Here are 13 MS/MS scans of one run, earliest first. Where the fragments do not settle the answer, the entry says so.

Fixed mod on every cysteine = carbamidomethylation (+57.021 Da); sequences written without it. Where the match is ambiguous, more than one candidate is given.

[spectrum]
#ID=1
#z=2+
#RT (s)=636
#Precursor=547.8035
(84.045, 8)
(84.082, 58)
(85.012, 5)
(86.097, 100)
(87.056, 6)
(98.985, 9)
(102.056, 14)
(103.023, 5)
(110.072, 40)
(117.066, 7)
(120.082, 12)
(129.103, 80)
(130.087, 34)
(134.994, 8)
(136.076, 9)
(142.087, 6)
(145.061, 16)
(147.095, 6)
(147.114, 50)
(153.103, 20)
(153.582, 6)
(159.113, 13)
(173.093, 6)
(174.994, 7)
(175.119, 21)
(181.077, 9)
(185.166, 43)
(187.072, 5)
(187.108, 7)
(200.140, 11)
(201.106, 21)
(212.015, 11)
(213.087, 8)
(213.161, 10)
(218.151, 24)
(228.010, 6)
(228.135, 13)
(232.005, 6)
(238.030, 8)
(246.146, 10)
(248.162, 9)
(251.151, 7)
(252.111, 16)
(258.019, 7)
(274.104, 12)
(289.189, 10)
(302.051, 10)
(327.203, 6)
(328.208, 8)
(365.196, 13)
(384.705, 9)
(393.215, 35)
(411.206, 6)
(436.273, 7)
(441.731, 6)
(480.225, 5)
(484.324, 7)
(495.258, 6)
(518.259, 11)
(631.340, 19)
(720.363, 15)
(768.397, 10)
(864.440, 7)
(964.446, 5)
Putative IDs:
1. IVNHLNN[+0.9840]AAK (low, 50%)
2. IVNHLN[+0.9840]NAAK (low, 50%)
The peaks do not settle the modification site.
Fragment ions for the first candidate: 86.097 (imm(L/I)); 129.103 (y1-H2O); 84.082 (imm(K-NH3)); 147.114 (y1); 185.166 (a2); 110.072 (imm(H)); 130.087 (y1-NH3); 218.151 (y2); 631.340 (y6); 365.196 (internal NHL); 200.140 (y2-H2O); 518.259 (y5); 768.397 (y7); 213.161 (b2); 289.189 (y3); 384.705 (y7^2); 441.731 (y8^2); 327.203 (b3); 87.056 (imm(N)); 480.225 (internal HLNN[+0.9840])

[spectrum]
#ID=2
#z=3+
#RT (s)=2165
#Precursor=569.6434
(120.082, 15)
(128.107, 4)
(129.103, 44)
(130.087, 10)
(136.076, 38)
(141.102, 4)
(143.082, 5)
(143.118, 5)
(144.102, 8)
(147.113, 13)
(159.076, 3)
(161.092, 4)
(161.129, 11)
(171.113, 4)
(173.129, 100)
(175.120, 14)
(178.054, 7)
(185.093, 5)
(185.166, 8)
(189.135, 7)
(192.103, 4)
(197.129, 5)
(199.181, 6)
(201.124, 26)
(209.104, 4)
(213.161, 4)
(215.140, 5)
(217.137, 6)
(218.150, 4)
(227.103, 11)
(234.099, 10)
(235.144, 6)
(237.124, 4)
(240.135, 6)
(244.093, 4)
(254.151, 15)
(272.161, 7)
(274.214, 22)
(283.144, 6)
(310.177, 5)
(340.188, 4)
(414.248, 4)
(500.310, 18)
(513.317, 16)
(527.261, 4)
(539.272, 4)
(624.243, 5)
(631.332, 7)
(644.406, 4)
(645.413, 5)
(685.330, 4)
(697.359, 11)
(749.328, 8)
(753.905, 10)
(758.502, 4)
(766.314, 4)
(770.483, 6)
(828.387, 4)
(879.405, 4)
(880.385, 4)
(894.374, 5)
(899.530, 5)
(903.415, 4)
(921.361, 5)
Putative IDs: no confident match

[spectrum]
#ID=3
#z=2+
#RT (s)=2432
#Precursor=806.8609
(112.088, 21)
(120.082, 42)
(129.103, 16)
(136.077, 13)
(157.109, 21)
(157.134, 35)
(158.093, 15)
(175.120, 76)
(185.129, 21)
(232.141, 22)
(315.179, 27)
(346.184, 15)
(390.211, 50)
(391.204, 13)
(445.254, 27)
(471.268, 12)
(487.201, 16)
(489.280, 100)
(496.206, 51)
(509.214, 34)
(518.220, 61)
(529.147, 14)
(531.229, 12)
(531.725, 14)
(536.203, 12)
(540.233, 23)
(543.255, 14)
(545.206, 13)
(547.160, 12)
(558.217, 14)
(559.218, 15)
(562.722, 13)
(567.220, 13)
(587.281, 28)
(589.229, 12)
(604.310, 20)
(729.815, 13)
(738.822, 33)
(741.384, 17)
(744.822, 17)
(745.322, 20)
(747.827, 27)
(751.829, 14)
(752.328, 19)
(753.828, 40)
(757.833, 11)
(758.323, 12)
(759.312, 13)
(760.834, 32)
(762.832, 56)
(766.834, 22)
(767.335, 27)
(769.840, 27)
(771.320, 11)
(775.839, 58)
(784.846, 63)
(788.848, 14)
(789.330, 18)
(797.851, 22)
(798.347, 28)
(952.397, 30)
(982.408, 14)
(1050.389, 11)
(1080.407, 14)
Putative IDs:
1. ALFSDAQTHDVGTGR + a potassium ion in place of a proton (+37.956 Da) (site open) (fairly high, 90%)
Fragment ions: 489.280 (y5); 175.120 (y1); 762.832 (y14-NH3^2); 496.206 (b9-H2O^2); 390.211 (y4); 120.082 (imm(F)); 157.134 (a2); 798.347 (prec-NH3^2); 587.281 (y6-NH3); 315.179 (y3-H2O); 797.851 (prec-H2O^2); 232.141 (y2); 157.109 (y1-H2O); 185.129 (b2); 112.088 (imm(R-NH3)); 604.310 (y6); 158.093 (y1-NH3); 562.722 (b10^2); 471.268 (y5-H2O)

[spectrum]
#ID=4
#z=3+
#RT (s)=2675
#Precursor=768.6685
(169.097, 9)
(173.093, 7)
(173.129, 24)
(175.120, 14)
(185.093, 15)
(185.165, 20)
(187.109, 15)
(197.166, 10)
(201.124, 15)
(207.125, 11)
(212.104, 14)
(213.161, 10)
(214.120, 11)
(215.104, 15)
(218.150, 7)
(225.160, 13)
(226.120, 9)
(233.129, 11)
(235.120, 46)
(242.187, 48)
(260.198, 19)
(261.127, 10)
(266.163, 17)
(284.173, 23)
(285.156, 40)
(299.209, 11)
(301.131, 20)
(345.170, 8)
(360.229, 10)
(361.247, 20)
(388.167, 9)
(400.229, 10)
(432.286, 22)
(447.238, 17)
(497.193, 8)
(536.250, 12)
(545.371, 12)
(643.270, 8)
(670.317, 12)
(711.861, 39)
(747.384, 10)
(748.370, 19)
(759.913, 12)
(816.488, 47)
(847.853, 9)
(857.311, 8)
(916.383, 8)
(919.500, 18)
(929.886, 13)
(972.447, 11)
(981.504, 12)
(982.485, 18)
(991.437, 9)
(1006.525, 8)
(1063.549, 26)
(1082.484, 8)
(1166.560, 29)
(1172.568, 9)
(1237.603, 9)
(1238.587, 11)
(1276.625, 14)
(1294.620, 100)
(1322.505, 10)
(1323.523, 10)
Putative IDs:
1. YPNMHDDFSTNPHSVN[+0.9840]YHK (low, 50%)
2. YPNMHDDFSTN[+0.9840]PHSVNYHK (very low, 20%)
The peaks do not settle the modification site.
Fragment ions for the first candidate: 284.173 (y2); 748.370 (y6); 982.485 (y8); 266.163 (y2-H2O); 447.238 (y3); 233.129 (a2); 261.127 (b2); 1322.505 (b11); 643.270 (b5)

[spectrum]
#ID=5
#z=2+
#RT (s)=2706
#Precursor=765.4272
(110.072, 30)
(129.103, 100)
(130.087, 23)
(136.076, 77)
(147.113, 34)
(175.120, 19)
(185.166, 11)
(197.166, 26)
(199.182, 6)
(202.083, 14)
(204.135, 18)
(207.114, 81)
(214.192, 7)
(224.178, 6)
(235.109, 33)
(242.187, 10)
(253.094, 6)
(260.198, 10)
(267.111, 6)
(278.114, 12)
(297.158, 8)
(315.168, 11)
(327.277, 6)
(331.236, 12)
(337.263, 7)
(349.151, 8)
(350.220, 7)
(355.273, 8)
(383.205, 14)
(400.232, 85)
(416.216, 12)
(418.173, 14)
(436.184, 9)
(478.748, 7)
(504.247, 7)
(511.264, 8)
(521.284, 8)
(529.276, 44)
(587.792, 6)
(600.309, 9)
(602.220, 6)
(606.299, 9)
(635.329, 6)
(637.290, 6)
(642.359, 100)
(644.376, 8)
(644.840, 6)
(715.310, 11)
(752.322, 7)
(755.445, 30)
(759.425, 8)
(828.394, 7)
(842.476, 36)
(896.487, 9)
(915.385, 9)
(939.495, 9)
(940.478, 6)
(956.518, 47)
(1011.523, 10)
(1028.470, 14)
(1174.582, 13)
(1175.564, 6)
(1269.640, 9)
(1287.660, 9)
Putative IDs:
1. KIIYDHDALEAIK isolated at M+1 (high, 99%)
Fragment ions: 129.103 (y1-H2O); 136.076 (imm(Y)); 147.113 (y1); 110.072 (imm(H)); 130.087 (y1-NH3); 1174.582 (y10); 331.236 (y3); 260.198 (y2); 1011.523 (y9); 242.187 (b2); 1269.640 (b11); 896.487 (y8); 1287.660 (y11); 355.273 (b3); 759.425 (y7); 214.192 (a2); 478.748 (b8^2); 337.263 (b3-H2O); 224.178 (b2-H2O); 635.329 (b11^2); 327.277 (a3); 587.792 (y10^2)

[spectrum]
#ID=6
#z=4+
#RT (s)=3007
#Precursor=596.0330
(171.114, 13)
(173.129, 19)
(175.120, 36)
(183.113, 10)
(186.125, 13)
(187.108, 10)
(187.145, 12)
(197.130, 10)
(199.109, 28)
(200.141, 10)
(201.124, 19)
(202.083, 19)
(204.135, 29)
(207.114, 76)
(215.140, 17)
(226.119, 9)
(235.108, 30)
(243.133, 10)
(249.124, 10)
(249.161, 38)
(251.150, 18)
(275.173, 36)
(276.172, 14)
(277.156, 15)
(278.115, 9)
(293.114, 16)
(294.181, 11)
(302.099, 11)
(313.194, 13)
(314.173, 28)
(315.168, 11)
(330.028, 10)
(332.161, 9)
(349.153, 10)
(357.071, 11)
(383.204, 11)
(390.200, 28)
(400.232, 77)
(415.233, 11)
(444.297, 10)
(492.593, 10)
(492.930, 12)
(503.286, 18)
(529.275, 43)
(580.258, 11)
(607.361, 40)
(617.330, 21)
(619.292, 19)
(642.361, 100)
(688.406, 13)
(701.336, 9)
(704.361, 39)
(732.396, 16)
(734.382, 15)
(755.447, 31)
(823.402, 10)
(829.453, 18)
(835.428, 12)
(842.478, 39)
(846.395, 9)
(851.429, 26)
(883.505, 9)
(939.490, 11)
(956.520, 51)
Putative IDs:
1. FKDKGTTGTN[+0.9840]GEYEFSNLDAGK isolated at M+1 (fairly high, 90%)
Fragment ions: 704.361 (y7); 275.173 (y3); 204.135 (y2); 390.200 (y4); 851.429 (y8); 617.330 (y6); 619.292 (b12^2); 503.286 (y5); 276.172 (b2); 186.125 (y2-H2O); 835.428 (b8); 187.108 (y2-NH3)

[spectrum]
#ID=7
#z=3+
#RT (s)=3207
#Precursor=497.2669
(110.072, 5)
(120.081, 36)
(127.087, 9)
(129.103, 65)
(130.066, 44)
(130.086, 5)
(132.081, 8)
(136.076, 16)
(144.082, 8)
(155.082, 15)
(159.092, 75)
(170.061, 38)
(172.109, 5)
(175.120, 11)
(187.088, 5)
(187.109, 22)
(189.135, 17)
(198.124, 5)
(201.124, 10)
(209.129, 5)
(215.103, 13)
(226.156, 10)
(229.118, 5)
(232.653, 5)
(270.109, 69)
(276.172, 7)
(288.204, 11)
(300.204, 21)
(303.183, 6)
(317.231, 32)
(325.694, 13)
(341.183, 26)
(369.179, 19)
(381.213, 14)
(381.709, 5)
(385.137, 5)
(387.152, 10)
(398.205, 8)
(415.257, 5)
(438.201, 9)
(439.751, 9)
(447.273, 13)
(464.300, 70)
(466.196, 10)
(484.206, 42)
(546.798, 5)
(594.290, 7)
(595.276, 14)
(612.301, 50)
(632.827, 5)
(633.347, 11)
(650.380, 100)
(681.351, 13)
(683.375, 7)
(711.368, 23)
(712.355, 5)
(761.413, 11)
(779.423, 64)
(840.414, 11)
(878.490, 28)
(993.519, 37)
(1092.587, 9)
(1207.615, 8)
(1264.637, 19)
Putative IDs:
1. KPGDVDVEWFKR[+14.0157] (fairly high, 85%)
Fragment ions: 650.380 (y4); 159.092 (imm(W)); 464.300 (y3); 270.109 (internal PGD); 779.423 (y5); 612.301 (b6); 484.206 (internal PGDVD); 993.519 (y7); 120.081 (imm(F)); 317.231 (y2); 878.490 (y6); 711.368 (b7); 187.109 (internal DV-CO); 300.204 (y2-NH3); 369.179 (internal PGDV); 1264.637 (y10); 189.135 (y1); 155.082 (internal PG); 595.276 (b6-NH3); 381.213 (y5-H2O^2); 681.351 (y11^2); 325.694 (y4^2); 215.103 (internal DV); 447.273 (y3-NH3); 761.413 (y5-H2O); 840.414 (b8); 633.347 (y4-NH3); 226.156 (b2); 201.124 (internal VE-CO); 387.152 (internal GDVD); 1092.587 (y8); 127.087 (internal PG-CO); 439.751 (y6^2); 398.205 (b4); 1207.615 (y9); 594.290 (b6-H2O); 683.375 (a7); 276.172 (internal FK); 232.653 (y3^2); 632.827 (y10^2); 546.798 (y8^2); 172.109 (y1-NH3); 209.129 (b2-NH3); 229.118 (internal VE)

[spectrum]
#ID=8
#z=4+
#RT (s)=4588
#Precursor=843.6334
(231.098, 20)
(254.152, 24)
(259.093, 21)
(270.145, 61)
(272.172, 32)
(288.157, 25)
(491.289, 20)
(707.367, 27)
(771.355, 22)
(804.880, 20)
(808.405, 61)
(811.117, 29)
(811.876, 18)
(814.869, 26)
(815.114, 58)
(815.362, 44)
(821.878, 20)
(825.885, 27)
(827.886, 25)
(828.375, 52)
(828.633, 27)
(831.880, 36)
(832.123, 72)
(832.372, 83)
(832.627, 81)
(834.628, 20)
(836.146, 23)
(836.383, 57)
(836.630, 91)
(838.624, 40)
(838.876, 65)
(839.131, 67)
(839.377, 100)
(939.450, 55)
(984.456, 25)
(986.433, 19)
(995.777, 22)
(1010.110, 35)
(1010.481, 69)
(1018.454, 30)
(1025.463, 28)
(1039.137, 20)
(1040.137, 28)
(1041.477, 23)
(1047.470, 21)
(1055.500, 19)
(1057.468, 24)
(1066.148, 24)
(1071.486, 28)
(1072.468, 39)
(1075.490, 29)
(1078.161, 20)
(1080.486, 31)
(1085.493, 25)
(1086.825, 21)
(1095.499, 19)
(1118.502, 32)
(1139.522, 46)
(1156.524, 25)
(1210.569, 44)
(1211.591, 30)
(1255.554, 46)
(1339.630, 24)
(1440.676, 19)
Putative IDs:
1. SSIATVLETSHDSDVEEETEAEAMTSESKEK isolated at M+2 (fairly high, 90%)
Fragment ions: 839.377 (prec-NH3^4 2nd isotope); 1010.481 (y9); 839.131 (prec-NH3^4 isotope); 838.876 (prec-NH3^4); 270.145 (b3-H2O); 808.405 (y7); 836.383 (b16^2); 939.450 (y8); 1139.522 (y10); 1210.569 (y11); 838.624 (prec-H2O^4); 1080.486 (b20^2); 1071.486 (b20-H2O^2); 707.367 (y6); 288.157 (b3); 1339.630 (y12); 491.289 (y4); 1440.676 (y13)

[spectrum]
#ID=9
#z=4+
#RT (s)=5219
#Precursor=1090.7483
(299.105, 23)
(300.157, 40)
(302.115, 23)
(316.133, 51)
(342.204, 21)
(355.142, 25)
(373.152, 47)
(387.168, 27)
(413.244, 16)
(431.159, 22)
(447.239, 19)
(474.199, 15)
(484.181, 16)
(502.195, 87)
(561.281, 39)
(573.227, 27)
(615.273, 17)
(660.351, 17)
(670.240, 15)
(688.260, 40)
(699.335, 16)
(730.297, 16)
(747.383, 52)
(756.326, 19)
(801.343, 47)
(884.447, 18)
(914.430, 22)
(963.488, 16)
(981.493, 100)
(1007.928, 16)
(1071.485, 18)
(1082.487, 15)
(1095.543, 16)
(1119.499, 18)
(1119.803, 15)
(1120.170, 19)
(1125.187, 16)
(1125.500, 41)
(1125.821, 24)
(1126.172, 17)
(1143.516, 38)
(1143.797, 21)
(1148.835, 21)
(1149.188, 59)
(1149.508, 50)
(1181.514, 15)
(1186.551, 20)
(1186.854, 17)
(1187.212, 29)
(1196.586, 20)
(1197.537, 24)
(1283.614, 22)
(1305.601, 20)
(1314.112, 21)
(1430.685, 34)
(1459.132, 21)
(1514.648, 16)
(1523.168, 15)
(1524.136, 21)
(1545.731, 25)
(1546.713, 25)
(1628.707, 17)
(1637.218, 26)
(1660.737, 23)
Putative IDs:
1. ADWEADLLATGGIEECPARYPNMHDDFSTNPHSVNYHK isolated at M+2 (fairly high, 90%)
2. ADWEADLLATGGIEECPARYPN[+0.9840]MHDDFSTNPHSVNYHK isolated at M+1 (very low, 10%)
The 1 Da shift has two readings: isotope or deamidation.
Fragment ions for the first candidate: 981.493 (y8); 502.195 (b4); 747.383 (y6); 316.133 (internal WE); 373.152 (b3); 801.343 (b7); 688.260 (b6); 300.157 (internal ADL); 561.281 (y4); 1143.516 (b11); 1430.685 (y12); 573.227 (b5); 387.168 (internal WEA); 355.142 (b3-H2O); 1545.731 (y13); 1660.737 (y14); 302.115 (internal DW); 1283.614 (y11); 431.159 (internal DWE); 914.430 (b8); 1314.112 (y22^2); 1148.835 (y30^3); 342.204 (internal DLL); 1305.601 (y22-NH3^2); 1186.551 (y31^3); 1196.586 (y10); 447.239 (y3); 884.447 (y7); 660.351 (y5); 413.244 (internal ADLL); 963.488 (y8-H2O); 1514.648 (y25-NH3^2); 1095.543 (y9); 484.181 (b4-H2O); 670.240 (b6-H2O); 474.199 (a4); 1523.168 (y25^2)

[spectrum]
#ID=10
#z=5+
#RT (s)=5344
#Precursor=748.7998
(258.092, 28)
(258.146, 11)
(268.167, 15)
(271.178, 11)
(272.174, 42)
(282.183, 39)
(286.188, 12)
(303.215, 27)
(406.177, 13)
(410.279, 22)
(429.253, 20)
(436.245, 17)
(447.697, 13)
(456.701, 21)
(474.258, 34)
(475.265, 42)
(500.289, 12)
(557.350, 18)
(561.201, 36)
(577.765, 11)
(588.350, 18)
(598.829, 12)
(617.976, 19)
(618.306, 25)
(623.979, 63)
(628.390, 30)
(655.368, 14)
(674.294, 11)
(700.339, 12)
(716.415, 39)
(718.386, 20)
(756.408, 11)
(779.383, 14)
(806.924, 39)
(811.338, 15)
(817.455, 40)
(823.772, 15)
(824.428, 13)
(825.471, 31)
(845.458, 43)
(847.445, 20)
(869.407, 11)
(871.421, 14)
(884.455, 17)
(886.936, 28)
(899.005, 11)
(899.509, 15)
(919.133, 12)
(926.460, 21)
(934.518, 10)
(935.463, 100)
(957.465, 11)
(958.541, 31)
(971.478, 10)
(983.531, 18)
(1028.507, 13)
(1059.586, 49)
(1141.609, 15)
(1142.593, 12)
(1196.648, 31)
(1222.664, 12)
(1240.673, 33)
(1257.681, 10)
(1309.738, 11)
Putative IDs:
1. EKPVAGPYDAIVKPIAFAPCTSDIHTIEGAIGDRK isolated at M+3 (high, 99%)
Fragment ions: 935.463 (y17^2); 623.979 (y17^3); 1059.586 (y10); 845.458 (y8); 475.265 (y4); 716.415 (y7); 806.924 (y15^2); 282.183 (internal PIA); 561.201 (internal PCTSD); 1240.673 (b12); 1196.648 (y11); 958.541 (y9); 825.471 (b16^2); 258.092 (internal PC); 886.936 (y16^2); 303.215 (y2); 410.279 (internal KPIA); 926.460 (y17-H2O^2); 429.253 (internal PIAF); 588.350 (y5); 1141.609 (b11); 899.509 (b17^2 isotope); 268.167 (internal PVA); 655.368 (y12^2); 1028.507 (b10); 824.428 (b8-H2O); 500.289 (internal PIAFA); 598.829 (y11^2); 1222.664 (b12-H2O); 286.188 (y2-NH3); 899.005 (b17^2); 957.465 (b9); 756.408 (y14^2); 1309.738 (y12); 258.146 (b2); 934.518 (b18^2)

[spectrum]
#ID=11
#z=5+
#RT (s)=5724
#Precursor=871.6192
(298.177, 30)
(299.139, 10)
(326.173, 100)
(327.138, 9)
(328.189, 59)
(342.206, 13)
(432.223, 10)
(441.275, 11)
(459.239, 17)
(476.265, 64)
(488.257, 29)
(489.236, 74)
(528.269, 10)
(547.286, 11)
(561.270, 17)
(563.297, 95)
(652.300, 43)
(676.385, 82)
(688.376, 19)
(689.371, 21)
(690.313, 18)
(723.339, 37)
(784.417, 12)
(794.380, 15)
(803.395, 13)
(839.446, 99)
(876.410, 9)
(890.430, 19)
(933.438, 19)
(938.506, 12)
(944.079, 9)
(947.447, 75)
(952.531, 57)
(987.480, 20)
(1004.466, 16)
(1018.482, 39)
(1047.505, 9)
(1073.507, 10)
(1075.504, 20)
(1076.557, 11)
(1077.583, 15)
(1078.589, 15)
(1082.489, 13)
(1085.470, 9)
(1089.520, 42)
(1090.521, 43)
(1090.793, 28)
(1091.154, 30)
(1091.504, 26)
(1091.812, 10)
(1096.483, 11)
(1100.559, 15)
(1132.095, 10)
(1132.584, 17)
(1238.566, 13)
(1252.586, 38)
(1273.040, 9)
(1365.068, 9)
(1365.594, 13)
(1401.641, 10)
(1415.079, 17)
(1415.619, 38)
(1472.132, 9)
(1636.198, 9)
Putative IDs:
1. VDIITESNFLHLTKDEDEHHHDEDDSGGTILYLSPGFR isolated at M+2 (low, 55%)
Fragment ions: 839.446 (y7); 563.297 (y5); 676.385 (y6); 476.265 (y4); 328.189 (b3); 952.531 (y8); 298.177 (internal LSP); 459.239 (y4-NH3); 342.206 (internal DII); 1096.483 (b29^3); 441.275 (b4)

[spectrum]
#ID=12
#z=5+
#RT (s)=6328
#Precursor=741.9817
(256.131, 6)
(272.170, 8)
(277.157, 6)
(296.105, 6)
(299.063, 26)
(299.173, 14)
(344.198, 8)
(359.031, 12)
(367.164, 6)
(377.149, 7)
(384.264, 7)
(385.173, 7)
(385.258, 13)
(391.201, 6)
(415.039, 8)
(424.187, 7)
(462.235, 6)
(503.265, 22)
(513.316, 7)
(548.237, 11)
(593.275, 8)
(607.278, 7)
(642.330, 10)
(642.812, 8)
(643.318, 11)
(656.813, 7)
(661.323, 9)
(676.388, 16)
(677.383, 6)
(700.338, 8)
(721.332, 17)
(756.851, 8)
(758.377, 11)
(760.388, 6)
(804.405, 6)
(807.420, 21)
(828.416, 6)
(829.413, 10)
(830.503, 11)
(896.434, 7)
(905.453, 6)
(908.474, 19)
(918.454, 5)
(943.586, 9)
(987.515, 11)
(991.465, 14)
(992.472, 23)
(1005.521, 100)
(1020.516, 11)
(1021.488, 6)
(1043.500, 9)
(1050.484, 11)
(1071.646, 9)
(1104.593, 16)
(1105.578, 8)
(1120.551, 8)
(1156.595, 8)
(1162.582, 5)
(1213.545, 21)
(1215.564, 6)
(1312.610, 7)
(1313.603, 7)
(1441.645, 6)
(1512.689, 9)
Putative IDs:
1. YLNIHYMDYVEALGALGP[+15.9949]GTEYIVPTMYQPIR isolated at M+2 (fairly high, 90%)
Fragment ions: 1005.521 (y8); 503.265 (y8^2); 1213.545 (b9); 807.420 (y6); 908.474 (y7); 721.332 (b11^2); 676.388 (y5); 1104.593 (y9); 299.173 (internal GALG); 385.258 (y3); 1050.484 (b8); 987.515 (y8-H2O); 1512.689 (b12); 756.851 (b12^2); 513.316 (y4); 1313.603 (b10 isotope); 1312.610 (b10); 656.813 (b10^2); 607.278 (b9^2); 804.405 (b6); 1441.645 (b11); 277.157 (b2); 391.201 (b3)

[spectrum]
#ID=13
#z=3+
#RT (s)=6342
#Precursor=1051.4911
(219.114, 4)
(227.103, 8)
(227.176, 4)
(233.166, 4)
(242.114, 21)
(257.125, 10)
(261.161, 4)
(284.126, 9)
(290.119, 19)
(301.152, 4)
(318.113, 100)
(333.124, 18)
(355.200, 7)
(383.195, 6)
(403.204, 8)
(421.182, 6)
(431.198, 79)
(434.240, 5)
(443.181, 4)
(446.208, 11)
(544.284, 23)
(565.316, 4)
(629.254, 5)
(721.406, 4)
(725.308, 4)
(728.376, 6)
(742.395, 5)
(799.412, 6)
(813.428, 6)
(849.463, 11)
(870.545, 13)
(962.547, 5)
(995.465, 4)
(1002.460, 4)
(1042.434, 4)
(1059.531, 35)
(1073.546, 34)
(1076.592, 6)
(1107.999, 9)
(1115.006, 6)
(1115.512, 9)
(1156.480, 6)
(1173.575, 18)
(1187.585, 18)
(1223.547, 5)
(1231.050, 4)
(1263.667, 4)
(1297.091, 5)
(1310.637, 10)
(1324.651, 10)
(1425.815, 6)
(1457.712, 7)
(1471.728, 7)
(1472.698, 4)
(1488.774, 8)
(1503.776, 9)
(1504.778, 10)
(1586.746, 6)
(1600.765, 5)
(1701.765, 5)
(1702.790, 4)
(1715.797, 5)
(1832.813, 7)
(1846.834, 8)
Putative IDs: no peptide assigned

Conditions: Species in the dataset: Candidatus Kuenenia stuttgartensis and Candidatus Brocadia sapporoensis. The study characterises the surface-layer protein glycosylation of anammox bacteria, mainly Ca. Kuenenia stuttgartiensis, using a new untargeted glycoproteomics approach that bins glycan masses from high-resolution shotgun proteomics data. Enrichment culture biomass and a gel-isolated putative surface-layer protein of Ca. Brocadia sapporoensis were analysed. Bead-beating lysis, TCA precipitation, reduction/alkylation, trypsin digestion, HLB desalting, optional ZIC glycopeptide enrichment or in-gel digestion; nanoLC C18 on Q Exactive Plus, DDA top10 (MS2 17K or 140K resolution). Recorded for this sample: material: enrichment culture biomass. Proteolysis: trypsin. Fragmentation technique: HCD.